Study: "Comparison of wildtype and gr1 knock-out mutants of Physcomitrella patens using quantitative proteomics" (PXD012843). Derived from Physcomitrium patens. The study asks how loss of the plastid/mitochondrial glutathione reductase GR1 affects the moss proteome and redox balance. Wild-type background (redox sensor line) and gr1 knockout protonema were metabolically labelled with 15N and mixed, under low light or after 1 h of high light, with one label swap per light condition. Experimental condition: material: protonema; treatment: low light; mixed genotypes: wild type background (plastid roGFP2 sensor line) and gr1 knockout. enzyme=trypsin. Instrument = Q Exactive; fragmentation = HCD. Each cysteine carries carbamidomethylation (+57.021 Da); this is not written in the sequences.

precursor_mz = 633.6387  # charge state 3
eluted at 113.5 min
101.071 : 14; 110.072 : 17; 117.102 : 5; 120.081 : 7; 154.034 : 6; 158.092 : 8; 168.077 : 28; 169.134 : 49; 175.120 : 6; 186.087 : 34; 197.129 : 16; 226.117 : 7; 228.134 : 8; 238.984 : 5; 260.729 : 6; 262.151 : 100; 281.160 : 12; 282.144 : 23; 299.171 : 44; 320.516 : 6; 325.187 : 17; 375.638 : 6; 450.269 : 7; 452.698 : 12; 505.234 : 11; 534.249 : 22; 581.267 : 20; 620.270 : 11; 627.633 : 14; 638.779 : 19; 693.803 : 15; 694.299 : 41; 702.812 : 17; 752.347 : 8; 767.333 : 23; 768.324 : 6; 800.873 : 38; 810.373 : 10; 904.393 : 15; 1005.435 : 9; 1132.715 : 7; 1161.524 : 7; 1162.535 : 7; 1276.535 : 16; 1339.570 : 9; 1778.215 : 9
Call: QGLPVQN[+0.9840]GVTHFDAGDSR - 99%
Modifications: deamidation on N7; Elemental formula: C80H123N25O29; Monoisotopic mass: 1897.8919 Da; Intensity explained: 90%; Cleavages seen: 13 of 17; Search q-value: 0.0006; Precursor neutral mass: 1897.894 Da; Residues whose order the peaks leave open: Q1-G2, G8-V9, A14-D16
Annotated peaks:
- y1, 175.120
- y2, 262.151
- y5, 505.234
- y6, 620.270
- y7, 767.333
- y8, 904.393
- y8^2+, 452.698
- y9, 1005.435
- y11, 1161.524
- y11^2+, 581.267
- y12, 1276.535
- y12^2+, 638.779
- y13^2+, 702.812
- y14^2+, 752.347
- y15^2+, 800.873
- y15^3+, 534.249
- b2, 186.087
- b3, 299.171
- y13-H2O^2+, 693.803
- y13-NH3^2+, 694.299
- b2-H2O, 168.077
- b3-H2O, 281.160
- b3-NH3, 282.144
- b16-H2O^2+, 810.373
- a1, 101.071
- a2, 158.092
- precursor-H2O^3+, 627.633
- int PV-CO, 169.134
- int PV, 197.129
- int VQ, 228.134
- int PVQ, 325.187
- imm H, 110.072
- imm F, 120.081
- y11 isotope, 1162.535